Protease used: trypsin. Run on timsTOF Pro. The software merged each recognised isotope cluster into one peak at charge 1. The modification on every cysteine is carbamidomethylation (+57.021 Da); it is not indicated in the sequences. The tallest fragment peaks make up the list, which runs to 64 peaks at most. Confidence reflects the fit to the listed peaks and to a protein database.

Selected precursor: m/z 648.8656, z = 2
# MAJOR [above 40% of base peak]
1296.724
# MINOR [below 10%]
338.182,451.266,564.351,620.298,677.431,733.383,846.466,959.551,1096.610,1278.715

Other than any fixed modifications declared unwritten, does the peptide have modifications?
Yes, namely lactylation on K1.

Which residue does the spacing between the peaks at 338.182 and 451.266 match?
Delta = 113.084; match: leucine or isoleucine (L/I) (residue mass 113.084).

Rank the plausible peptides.
  K[Lactyl]HLIIGVSSDR (probable, 90%)

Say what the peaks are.
| m/z | ion |
|---|---|
| 338.182 | b2+ |
| 451.266 | b3+ |
| 564.351 | b4+ |
| 620.298 | y6+ |
| 677.431 | b5+ |
| 733.383 | y7+ |
| 846.466 | y8+ |
| 959.551 | y9+ |
| 1096.610 | y10+ |
| 1296.724 | p+ |

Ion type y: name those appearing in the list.
y6, y7, y8, y9 and y10.

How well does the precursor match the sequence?
Compared with the calculated m/z (648.8672), the error amounts to -2.4 ppm.

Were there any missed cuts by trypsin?
No missed cleavages.